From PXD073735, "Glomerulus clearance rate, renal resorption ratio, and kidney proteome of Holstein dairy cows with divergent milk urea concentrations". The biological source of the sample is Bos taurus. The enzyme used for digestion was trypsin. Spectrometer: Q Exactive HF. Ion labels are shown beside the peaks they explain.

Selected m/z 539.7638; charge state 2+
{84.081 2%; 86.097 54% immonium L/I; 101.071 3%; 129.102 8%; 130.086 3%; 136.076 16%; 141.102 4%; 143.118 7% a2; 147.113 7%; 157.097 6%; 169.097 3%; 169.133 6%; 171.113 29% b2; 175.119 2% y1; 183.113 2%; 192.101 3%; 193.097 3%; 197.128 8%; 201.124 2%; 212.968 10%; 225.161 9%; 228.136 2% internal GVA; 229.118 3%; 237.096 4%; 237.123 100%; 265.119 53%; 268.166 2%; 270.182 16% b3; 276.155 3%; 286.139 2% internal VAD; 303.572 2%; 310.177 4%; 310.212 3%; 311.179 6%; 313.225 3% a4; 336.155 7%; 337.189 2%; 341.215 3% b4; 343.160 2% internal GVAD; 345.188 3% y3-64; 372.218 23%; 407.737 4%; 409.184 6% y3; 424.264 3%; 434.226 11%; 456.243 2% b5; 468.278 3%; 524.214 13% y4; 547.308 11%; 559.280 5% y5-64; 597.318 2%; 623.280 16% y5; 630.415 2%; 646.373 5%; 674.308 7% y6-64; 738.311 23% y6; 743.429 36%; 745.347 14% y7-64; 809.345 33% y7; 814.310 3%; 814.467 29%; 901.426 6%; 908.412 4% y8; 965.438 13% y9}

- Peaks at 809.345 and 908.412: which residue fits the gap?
  That is a gap of 99.067, so it matches valine (V) (residue mass 99.068).

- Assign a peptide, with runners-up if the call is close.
  IGVADVDM(+15.99)SR
How sure: almost certain, 99%

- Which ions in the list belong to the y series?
  y1, y3, y4, y5, y6, y7, y8 and y9.

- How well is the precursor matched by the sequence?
  Since the calculated m/z is 539.7635, the error works out to +0.5 ppm.

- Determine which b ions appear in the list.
  b2, b3, b4 and b5.

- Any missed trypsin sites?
  None.